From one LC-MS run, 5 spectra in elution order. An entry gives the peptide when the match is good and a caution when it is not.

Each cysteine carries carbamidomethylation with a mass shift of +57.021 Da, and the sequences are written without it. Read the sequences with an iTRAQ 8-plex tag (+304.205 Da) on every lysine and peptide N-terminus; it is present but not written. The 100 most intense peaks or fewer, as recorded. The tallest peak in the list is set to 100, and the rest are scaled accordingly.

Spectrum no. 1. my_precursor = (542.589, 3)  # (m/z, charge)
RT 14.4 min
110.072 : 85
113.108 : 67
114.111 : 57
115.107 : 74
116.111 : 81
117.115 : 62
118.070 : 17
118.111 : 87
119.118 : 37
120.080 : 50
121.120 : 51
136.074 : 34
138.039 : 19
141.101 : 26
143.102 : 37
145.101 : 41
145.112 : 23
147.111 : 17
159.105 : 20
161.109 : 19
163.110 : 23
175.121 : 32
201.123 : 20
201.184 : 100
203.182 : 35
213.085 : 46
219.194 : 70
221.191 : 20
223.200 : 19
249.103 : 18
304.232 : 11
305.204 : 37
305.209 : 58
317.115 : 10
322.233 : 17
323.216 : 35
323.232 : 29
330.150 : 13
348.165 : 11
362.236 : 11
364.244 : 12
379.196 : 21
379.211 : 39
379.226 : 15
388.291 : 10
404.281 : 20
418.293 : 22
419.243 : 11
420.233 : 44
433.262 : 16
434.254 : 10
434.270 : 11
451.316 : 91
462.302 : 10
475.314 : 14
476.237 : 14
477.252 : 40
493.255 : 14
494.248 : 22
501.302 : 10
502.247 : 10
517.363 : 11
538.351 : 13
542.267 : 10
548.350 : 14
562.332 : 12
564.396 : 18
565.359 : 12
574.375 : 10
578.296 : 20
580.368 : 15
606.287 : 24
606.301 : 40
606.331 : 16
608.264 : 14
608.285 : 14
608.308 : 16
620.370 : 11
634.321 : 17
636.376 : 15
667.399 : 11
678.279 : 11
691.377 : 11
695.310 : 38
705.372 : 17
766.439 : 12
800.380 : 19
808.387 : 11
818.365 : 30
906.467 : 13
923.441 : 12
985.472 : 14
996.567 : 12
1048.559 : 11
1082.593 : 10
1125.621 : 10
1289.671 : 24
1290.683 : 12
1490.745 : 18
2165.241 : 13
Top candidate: DGEPDLSN(deam)NFGR - 60% / DGEPDLSNN(deam)FGR - 40%
The fragments leave the site open.
Measured neutral mass: 1624.745 Da
Ion assignments, taking the likeliest candidate:
* 175.121 = y(1)
* 379.211 = y(3)
* 493.255 = y(4)
* 608.285 = y(5)
* 695.310 = y(6)
* 348.165 = y(6)^2
* 808.387 = y(7)
* 923.441 = y(8)
* 420.233 = b(1)
* 477.252 = b(2)
* 606.301 = b(3)
* 678.279 = y(6)-NH3
* 800.380 = b(5)-H2O
* 113.108 = reporter ion
* 114.111 = reporter ion
* 115.107 = reporter ion
* 116.111 = reporter ion
* 117.115 = reporter ion
* 118.111 = reporter ion
* 119.118 = reporter ion
* 121.120 = reporter ion

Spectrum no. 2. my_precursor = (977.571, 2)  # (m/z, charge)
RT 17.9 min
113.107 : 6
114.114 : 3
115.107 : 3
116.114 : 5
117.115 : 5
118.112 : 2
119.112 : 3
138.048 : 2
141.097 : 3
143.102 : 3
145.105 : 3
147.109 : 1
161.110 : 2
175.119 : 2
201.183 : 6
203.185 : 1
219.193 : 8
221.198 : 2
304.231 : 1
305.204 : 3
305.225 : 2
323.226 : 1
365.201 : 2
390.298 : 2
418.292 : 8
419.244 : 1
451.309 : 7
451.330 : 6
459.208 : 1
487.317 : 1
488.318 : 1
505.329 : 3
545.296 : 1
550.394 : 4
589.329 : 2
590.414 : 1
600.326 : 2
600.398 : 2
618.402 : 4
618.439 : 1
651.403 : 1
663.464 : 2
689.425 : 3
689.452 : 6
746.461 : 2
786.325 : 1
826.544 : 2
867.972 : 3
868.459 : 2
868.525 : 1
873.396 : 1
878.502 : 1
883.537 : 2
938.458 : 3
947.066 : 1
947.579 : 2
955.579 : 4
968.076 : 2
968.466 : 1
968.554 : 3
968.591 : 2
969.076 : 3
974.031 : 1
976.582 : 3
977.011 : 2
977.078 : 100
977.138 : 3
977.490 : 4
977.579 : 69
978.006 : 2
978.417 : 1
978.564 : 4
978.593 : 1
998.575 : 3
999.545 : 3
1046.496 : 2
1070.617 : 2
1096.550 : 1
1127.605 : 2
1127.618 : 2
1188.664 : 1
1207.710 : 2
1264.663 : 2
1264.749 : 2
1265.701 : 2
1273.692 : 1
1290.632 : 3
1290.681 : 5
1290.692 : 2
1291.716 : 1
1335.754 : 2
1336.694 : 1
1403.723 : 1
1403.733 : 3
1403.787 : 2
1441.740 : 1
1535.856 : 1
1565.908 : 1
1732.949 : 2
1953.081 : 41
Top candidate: ISLAGHDEYIVK selected as M+1 - 99%
Chemical formula: C75[13C]14H145N21[15N]2O25 | Measured neutral mass: 1953.127 Da (M+1 peak)
Ion assignments:
* 451.309 = y(1)
* 550.394 = y(2)
* 663.464 = y(3)
* 826.544 = y(4)
* 955.579 = y(5)
* 1070.617 = y(6)
* 1264.663 = y(8)
* 1535.856 = y(11)
* 418.292 = b(1)
* 505.329 = b(2)
* 618.402 = b(3)
* 689.452 = b(4)
* 746.461 = b(5)
* 883.537 = b(6)
* 998.575 = b(7)
* 1127.605 = b(8)
* 1290.681 = b(9)
* 1403.733 = b(10)
* 487.317 = b(2)-H2O
* 600.398 = b(3)-H2O
* 390.298 = a(1)
* 590.414 = a(3)
* 968.076 = p-H2O^2
* 968.554 = p-NH3^2
* 113.107 = reporter ion
* 114.114 = reporter ion
* 115.107 = reporter ion
* 116.114 = reporter ion
* 117.115 = reporter ion
* 118.112 = reporter ion
* 119.112 = reporter ion

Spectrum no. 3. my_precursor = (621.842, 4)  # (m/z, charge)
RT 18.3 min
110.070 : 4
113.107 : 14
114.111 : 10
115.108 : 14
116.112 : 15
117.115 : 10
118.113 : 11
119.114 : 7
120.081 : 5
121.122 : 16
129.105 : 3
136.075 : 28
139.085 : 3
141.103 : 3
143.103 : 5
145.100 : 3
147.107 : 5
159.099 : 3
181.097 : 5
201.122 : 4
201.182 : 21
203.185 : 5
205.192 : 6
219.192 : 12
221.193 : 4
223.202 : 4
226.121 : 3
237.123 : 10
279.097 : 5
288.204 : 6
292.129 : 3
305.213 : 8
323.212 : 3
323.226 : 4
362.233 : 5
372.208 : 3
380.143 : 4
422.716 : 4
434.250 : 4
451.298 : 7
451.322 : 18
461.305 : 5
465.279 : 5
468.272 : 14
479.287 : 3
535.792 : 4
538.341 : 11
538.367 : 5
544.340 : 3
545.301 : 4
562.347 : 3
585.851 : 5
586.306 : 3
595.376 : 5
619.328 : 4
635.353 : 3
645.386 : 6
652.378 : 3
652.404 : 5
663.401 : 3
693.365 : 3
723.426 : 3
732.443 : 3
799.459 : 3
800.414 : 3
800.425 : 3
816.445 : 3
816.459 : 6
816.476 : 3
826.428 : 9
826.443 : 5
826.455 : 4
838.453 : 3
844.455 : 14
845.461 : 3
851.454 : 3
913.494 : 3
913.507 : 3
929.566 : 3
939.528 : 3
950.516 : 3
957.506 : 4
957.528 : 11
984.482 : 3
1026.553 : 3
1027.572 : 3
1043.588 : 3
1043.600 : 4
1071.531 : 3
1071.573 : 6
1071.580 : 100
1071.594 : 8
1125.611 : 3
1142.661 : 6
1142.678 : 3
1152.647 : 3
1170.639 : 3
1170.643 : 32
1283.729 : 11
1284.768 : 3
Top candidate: RD(-h2o)GQTLNVLVTYDANSK - 75% / RDGQT(-h2o)LNVLVTYDANSK - 10%
The fragments leave the site open.
Measured neutral mass: 2483.339 Da
Ion assignments, taking the likeliest candidate:
* 451.322 = y(1)
* 538.341 = y(2)
* 652.378 = y(3)
* 723.426 = y(4)
* 838.453 = y(5)
* 461.305 = b(1)
* 372.208 = b(4)^2
* 844.455 = b(5)
* 957.528 = b(6)
* 1071.580 = b(7)
* 1170.643 = b(8)
* 1283.729 = b(9)
* 635.353 = y(3)-NH3
* 984.482 = y(6)-NH3
* 826.443 = b(5)-H2O
* 939.528 = b(6)-H2O
* 1152.647 = b(8)-H2O
* 816.459 = a(5)
* 1043.588 = a(7)
* 201.122 = internal VT
* 279.097 = internal YD
* 380.143 = internal TYD
* 136.075 = imm(Y)
* 305.213 = whole tag
* 113.107 = reporter ion
* 114.111 = reporter ion
* 115.108 = reporter ion
* 116.112 = reporter ion
* 117.115 = reporter ion
* 118.113 = reporter ion
* 119.114 = reporter ion
* 121.122 = reporter ion
* 845.461 = b(5) isotope

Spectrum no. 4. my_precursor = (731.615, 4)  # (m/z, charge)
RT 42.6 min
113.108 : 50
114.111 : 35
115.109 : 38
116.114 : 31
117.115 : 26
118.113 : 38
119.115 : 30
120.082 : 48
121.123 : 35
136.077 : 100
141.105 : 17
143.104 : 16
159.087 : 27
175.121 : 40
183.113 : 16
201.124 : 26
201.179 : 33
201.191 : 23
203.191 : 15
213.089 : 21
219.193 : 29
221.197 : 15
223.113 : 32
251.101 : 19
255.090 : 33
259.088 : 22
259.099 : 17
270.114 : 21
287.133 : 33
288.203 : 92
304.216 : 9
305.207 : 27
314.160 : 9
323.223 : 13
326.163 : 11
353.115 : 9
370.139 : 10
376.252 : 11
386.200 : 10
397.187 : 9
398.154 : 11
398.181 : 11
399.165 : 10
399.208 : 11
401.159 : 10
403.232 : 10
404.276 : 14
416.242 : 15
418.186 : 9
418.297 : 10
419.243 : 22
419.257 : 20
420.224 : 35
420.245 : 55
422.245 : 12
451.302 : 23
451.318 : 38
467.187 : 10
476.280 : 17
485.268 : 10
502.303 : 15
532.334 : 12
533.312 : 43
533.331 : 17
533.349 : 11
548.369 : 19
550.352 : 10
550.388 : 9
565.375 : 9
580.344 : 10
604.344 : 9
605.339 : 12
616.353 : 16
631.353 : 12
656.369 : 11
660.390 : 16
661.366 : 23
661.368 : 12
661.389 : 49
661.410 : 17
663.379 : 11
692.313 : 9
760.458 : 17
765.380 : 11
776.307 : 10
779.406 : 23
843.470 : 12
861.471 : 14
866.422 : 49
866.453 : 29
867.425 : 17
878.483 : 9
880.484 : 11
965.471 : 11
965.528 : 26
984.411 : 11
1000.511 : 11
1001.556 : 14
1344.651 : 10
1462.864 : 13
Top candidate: N(deam)LQVTASYPDGQSYQVSYNVDLR selected as M+1 - 80% / N(deam)LQVTASYPDGQ(deam)SYQVSYNVDLR - 5%
The 1 Da shift has two readings: isotope or deamidation.
Measured neutral mass: 2922.431 Da (M+1 peak)
Ion assignments, taking the likeliest candidate:
* 175.121 = y(1)
* 288.203 = y(2)
* 403.232 = y(3)
* 502.303 = y(4)
* 616.353 = y(5)
* 779.406 = y(6)
* 866.422 = y(7)
* 965.528 = y(8)
* 420.245 = b(1)
* 533.331 = b(2)
* 661.389 = b(3)
* 760.458 = b(4)
* 386.200 = y(3)-NH3
* 485.268 = y(4)-NH3
* 1001.556 = b(7)-H2O
* 136.077 = imm(Y)
* 113.108 = reporter ion
* 114.111 = reporter ion
* 115.109 = reporter ion
* 116.114 = reporter ion
* 117.115 = reporter ion
* 118.113 = reporter ion
* 119.115 = reporter ion
* 867.425 = y(7) isotope

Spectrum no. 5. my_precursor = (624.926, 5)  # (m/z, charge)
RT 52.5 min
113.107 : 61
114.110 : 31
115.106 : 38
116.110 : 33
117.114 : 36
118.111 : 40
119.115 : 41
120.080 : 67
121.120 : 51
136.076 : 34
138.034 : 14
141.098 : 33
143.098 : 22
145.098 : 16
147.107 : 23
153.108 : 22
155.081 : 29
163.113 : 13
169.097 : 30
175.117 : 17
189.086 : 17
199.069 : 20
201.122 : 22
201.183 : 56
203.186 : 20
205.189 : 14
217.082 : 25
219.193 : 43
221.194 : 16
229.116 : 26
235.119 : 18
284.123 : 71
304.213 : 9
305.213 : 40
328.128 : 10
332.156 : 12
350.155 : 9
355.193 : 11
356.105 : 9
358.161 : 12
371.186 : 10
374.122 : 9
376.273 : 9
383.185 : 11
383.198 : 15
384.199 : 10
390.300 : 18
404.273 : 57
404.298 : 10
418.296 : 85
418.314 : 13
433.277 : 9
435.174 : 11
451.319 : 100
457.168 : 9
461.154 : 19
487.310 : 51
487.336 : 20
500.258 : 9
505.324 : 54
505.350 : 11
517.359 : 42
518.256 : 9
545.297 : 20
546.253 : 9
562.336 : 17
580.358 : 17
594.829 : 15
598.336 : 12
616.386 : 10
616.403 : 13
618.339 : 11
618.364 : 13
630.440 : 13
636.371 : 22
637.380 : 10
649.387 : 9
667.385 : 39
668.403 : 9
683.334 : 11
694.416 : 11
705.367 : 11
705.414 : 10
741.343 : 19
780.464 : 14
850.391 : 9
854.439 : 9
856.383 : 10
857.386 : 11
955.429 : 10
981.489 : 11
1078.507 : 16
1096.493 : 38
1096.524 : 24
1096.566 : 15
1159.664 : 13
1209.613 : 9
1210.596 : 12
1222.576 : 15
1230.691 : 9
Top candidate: ISMSEEDLLN(deam)APGEVYSVTLSEK - 45% / ISMSEEDLLNAPGEVYSVTLSEK selected as M+1 - 45%
The 1 Da shift has two readings: isotope or deamidation.
Measured neutral mass: 3119.594 Da
Ion assignments, taking the likeliest candidate:
* 451.319 = y(1)
* 580.358 = y(2)
* 667.385 = y(3)
* 780.464 = y(4)
* 1230.691 = y(8)
* 418.296 = b(1)
* 505.324 = b(2)
* 636.371 = b(3)
* 981.489 = b(6)
* 1096.524 = b(7)
* 1209.613 = b(8)
* 649.387 = y(3)-H2O
* 487.310 = b(2)-H2O
* 618.364 = b(3)-H2O
* 1078.507 = b(7)-H2O
* 390.300 = a(1)
* 284.123 = internal N(deam)AP
* 358.161 = internal EDL
* 374.122 = internal EED
* 461.154 = internal SEED
* 546.253 = internal PGEVY
* 136.076 = imm(Y)
* 305.213 = whole tag
* 113.107 = reporter ion
* 114.110 = reporter ion
* 115.106 = reporter ion
* 116.110 = reporter ion
* 117.114 = reporter ion
* 118.111 = reporter ion
* 119.115 = reporter ion
* 121.120 = reporter ion
* 637.380 = b(3) isotope

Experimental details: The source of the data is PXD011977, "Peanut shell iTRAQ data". Sampled organism(s): Arachis hypogaea. Conditions of this sample: run type: fraction series; material: shell; extract: high-pH reversed-phase peptide fraction; itraq channels: mixed treatment conditions. Digestion was done with trypsin. Acquisition instrument: TripleTOF 5600.